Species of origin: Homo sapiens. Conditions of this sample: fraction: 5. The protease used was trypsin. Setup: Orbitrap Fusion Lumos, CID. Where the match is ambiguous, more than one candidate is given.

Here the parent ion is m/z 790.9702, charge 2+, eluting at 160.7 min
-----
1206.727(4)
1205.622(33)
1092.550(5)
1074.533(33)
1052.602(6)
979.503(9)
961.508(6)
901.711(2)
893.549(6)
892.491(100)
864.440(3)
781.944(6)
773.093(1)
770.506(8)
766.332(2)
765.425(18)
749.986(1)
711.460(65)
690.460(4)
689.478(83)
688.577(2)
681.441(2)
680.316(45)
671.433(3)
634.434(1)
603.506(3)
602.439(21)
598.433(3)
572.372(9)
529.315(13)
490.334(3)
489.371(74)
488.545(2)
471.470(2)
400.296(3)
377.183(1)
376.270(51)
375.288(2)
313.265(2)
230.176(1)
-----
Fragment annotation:
376.270,y1
489.371,y2
529.315,b3
602.439,y3
680.316,b4
689.478,y4
770.506,y5-H2O
781.944,parent-H2O²⁺
892.491,b6
961.508,b7-H2O
979.503,b7
1052.602,y7
1074.533,b8-H2O
1092.550,b8
1205.622,b9
Candidate: (+229.16)-GLEC(+47.98)LVSILK(+229.16), probable
Mods: a TMT 6/10/11-plex tag on the N-terminus, trioxidation on C4 and a TMT 6/10/11-plex tag on K10
Cleavages seen: 6 of 9
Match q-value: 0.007
Neutral mass: 1579.926 Da
Order not fixed by the main ion series: G1-E3, L5-V6